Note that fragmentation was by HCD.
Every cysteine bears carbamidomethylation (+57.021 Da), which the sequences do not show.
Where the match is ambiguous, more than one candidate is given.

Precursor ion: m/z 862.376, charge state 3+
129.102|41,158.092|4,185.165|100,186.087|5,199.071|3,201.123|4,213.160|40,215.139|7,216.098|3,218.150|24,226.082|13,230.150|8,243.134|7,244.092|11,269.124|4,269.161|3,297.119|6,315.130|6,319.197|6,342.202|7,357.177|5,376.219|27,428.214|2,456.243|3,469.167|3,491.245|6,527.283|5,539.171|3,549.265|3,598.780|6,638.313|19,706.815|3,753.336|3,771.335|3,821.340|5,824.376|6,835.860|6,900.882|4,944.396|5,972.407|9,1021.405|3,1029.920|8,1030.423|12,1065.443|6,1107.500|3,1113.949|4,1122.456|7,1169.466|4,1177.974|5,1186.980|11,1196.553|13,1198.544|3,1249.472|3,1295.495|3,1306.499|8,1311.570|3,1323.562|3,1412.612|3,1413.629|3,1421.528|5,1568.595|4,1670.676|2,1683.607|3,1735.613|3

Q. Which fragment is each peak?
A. 218.150 y2 | 319.197 y3 | 376.219 y4 | 491.245 y5 | 638.313 y6 | 753.336 y7 | 824.376 y8 | 1196.553 y11 | 598.780 y11++ | 1311.570 y12 | 706.815 y13++ | 771.335 y14++ | 835.860 y15++ | 972.407 y18++ | 1029.920 y19++ | 1065.443 y20++ | 1122.456 y21++ | 1186.980 y22++ | 213.160 b2 | 342.202 b3 | 456.243 b4 | 527.283 b5 | 201.123 y2-NH3 | 1021.405 y19-NH3++ | 1113.949 y21-NH3++ | 1177.974 y22-H2O++ | 185.165 a2 | 158.092 int NA-CO | 186.087 int NA | 215.139 int IE-CO | 216.098 int EN-CO | 226.082 int EN-H2O | 230.150 int TK | 243.134 int IE | 244.092 int EN | 297.119 int ENA-H2O | 315.130 int ENA | 357.177 int IEN | 428.214 int IENA | 1030.423 y19++ M+1

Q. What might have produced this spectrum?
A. {"VIENADGSEEETDTRDADFN(+0.98)GTKA": "very strong, 99%"}